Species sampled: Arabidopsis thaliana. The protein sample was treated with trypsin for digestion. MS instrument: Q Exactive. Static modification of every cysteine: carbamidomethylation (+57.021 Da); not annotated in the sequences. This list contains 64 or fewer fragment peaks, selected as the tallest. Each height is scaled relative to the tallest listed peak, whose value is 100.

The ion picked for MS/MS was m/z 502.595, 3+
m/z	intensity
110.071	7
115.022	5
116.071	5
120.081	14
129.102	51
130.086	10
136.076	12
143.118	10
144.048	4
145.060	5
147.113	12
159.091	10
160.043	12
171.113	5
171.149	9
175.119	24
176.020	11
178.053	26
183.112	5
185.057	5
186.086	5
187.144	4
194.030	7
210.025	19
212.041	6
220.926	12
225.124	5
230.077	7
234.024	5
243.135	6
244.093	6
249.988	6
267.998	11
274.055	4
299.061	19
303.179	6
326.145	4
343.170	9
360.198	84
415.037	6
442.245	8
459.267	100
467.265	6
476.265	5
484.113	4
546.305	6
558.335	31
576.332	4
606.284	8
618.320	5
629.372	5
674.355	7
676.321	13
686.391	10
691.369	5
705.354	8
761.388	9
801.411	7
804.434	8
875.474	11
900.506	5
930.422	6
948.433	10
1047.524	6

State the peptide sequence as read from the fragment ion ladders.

The precursor ion (m/z 502.595, charge 3+) has a neutral mass of 1504.763 Da.

y series read C-terminus first; origin at water plus a proton (19.018):
y1 175.119: +156.101 = R
y2 303.179: +128.060 = Q
y3 360.198: +57.019 = G
y4 459.267: +99.069 = V
y5 558.335: +99.068 = V
y6 629.372: +71.037 = A
y7 686.391: +57.019 = G
y8 801.411: +115.020 = possibly D
What remains between the final y ion and the whole peptide (MH+)? 704.36 = a stretch of undetermined residues

b series, read from the N-terminus, beginning at a proton (1.007):
b2 230.077: +229.070 = possibly D + N
b(n) 606.284: +376.207 = a stretch of undetermined residues
b(n) 705.354: +99.070 = V
b(n) 948.433: +243.079 = possibly D + Q, or E + N

From these steps alone: [229.070][376.207]V[115.020]GAVVGQR.

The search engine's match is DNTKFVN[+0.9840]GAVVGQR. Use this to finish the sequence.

DN accounts for the 229.070 gap (calc. 229.070).
TKF accounts for the 376.207 gap (calc. 376.211).
N[+0.9840] accounts for the 115.020 gap (calc. 115.027).
Peptide mass: 1504.763 Da (calculated).

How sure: 99%
Peak assignments:
- 120.081: immonium F
- 143.118: int. AV-CO
- 171.113: int. AV
- 175.119: y1
- 186.086: int. GQ
- 230.077: b2
- 244.093: int. N[+0.9840]GA
- 303.179: y2
- 343.170: y3-NH3
- 360.198: y3
- 442.245: y4-NH3
- 459.267: y4
- 558.335: y5
- 606.284: b5
- 629.372: y6
- 686.391: y7
- 705.354: b6
- 801.411: y8
- 930.422: b9-H2O
- 948.433: b9
- 1047.524: b10